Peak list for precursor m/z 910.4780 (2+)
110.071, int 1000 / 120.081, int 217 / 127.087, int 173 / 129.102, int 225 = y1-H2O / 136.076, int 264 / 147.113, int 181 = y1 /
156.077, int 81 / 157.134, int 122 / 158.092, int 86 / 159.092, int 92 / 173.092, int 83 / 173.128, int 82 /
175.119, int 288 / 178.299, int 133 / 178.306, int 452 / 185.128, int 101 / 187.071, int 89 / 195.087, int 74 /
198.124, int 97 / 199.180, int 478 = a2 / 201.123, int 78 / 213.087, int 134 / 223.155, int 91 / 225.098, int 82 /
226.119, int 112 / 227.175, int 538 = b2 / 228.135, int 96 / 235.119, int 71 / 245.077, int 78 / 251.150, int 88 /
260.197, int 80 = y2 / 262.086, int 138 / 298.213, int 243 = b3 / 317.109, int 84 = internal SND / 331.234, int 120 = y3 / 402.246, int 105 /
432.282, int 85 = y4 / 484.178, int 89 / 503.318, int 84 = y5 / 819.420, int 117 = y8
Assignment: LLALNM(+15.99)ETVSNDATALK - 99%
Formula: C77H134N20O28S
Monoisotopic mass: 1818.9397 Da
Intensity explained: 33%
Protein: Laminin subunit alpha (O3P69_010835, A0AAW0TGI6)
Species: Scylla paramamosain
Order not shown by the fragments: L4-V9, S10-D12

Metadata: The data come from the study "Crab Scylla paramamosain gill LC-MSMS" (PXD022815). Sample species: Scylla paramamosain. Digestion was done with trypsin. Spectra were acquired by HCD fragmentation; the instrument was Orbitrap Fusion Lumos.